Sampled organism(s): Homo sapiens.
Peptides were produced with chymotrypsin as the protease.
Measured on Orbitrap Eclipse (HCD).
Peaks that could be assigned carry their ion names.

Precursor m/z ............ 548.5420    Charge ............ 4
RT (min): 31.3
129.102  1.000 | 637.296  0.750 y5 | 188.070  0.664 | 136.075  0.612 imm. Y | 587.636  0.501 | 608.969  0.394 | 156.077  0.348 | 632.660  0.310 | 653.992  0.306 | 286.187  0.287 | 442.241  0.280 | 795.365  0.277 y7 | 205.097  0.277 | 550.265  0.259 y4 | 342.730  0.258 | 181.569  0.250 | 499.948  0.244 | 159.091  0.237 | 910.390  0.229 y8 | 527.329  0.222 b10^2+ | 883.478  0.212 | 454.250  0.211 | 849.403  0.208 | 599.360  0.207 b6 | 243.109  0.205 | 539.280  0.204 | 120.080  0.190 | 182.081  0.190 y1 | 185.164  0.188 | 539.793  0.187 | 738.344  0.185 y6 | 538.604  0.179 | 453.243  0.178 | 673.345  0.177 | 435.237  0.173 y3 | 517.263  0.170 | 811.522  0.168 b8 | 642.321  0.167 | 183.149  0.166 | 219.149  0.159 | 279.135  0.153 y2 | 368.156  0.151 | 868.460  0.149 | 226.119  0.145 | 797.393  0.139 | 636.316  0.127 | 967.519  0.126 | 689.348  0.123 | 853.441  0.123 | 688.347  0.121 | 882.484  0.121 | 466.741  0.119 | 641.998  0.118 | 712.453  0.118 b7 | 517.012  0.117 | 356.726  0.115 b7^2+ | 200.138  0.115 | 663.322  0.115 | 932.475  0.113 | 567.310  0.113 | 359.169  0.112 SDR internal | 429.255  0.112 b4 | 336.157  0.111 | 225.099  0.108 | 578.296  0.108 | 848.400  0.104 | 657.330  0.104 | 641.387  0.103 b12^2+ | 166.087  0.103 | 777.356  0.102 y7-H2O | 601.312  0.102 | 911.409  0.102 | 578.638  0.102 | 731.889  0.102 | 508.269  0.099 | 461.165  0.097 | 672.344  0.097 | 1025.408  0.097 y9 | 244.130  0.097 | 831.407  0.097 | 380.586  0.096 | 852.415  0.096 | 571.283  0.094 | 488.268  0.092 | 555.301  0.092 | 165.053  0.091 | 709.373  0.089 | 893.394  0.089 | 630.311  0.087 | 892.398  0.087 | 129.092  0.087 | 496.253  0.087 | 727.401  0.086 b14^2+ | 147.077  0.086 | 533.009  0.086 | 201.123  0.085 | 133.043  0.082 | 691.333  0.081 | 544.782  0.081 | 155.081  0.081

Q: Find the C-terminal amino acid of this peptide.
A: Tyrosine, i.e. Y.

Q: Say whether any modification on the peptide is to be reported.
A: No, there is none to report.

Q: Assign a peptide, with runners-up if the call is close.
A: SGRKAVIVKNIDDGTSDRPY, probability 99%

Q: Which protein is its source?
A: Large ribosomal subunit protein eL27 (RPL27, P61353), residues 19 to 38.